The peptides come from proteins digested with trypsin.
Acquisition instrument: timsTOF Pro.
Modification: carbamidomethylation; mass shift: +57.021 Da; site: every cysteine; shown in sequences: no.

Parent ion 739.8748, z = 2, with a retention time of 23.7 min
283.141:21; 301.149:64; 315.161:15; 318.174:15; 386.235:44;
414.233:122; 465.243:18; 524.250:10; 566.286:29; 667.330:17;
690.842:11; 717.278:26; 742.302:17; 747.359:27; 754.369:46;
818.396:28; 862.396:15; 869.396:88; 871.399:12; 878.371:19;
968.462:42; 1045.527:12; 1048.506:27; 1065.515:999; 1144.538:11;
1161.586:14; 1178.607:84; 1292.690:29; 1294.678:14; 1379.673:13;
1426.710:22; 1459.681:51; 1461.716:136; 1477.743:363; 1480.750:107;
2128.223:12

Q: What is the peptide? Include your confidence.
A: {"VSNLPVDSTTFNGK": 0.99}

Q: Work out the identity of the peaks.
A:
318.174: y3
465.243: y4
566.286: y5
754.369: y7
869.396: y8
968.462: y9
1065.515: y10
1178.607: y11
1379.673: y13
301.149: b3
414.233: b4
283.141: b3-H2O
1144.538: b11-NH3
386.235: a4

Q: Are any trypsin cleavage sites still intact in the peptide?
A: Missed cleavages: none.

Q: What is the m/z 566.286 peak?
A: The signal at m/z 566.286 is annotated y5: the last 5 residues (TFNGK), charge 1+.

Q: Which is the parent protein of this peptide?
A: N,N-dimethylformamidase beta subunit-like C-terminal domain-containing protein (PDIGIT_LOCUS2369, A0A9W4U5D7), residues 227 to 240.